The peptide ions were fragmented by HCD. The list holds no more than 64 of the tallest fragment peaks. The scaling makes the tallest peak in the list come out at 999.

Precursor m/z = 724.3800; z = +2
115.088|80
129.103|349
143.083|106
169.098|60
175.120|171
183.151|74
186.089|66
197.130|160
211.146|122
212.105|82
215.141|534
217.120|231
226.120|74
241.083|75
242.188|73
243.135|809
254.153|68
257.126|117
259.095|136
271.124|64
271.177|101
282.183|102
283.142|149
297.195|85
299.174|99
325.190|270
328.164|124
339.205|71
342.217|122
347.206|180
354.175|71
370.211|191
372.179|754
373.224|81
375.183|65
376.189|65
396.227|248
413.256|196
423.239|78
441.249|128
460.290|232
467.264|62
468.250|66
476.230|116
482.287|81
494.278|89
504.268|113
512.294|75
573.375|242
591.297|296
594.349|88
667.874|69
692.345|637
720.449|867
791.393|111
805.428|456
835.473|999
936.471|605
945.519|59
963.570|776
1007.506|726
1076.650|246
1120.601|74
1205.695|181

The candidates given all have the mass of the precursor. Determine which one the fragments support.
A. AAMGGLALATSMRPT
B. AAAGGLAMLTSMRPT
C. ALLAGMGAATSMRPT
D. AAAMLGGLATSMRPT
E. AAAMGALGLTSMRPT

Answer: B
Matched fragment ions of the b and y series: 6 for A, 12 for B, 5 for C, 6 for D and 7 for E.

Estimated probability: 99%
What each peak is: 115.088 = a2; 143.083 = b2; 186.089 = int. AGG; 217.120 = y2; 257.126 = int. AAGG; 299.174 = int. AGGL; 328.164 = b5; 373.224 = y3; 375.183 = int. SMR; 413.256 = a6; 423.239 = b6-H2O; 441.249 = b6; 476.230 = int. TSMR; 494.278 = b7-H2O; 504.268 = y4; 591.297 = y5; 692.345 = y6; 805.428 = y7; 936.471 = y8; 1007.506 = y9; 1120.601 = y10